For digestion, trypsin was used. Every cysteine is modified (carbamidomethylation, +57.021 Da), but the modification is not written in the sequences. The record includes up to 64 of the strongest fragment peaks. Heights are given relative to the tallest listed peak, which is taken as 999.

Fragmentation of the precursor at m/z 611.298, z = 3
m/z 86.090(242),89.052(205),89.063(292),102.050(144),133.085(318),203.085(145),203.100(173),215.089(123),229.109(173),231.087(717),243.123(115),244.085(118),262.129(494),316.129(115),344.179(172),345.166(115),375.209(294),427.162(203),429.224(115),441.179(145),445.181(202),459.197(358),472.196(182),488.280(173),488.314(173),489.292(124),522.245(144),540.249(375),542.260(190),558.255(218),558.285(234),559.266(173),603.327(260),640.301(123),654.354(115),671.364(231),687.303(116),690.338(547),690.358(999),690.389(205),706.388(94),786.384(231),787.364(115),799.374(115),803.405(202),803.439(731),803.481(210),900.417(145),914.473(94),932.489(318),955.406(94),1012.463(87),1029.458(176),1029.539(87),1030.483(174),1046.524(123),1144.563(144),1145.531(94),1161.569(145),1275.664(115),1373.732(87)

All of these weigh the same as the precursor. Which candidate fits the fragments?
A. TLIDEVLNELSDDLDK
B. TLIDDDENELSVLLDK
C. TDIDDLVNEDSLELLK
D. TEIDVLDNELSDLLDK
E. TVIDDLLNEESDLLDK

D, TEIDVLDNELSDLLDK. b and y ions matched: 2 for A, 2 for B, 0 for C, 14 for D and 3 for E.

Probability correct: 99%
Peak labels:
690.358,y6
803.439,y7
459.197,b4
932.489,y8
603.327,y5
558.285,b5
671.364,b6
786.384,b7
1029.458,b9
203.100,a2
488.314,y4
344.179,b3
900.417,b8
1161.569,y10
1046.524,y9
914.473,y8-H2O
1012.463,b9-NH3
1373.732,y12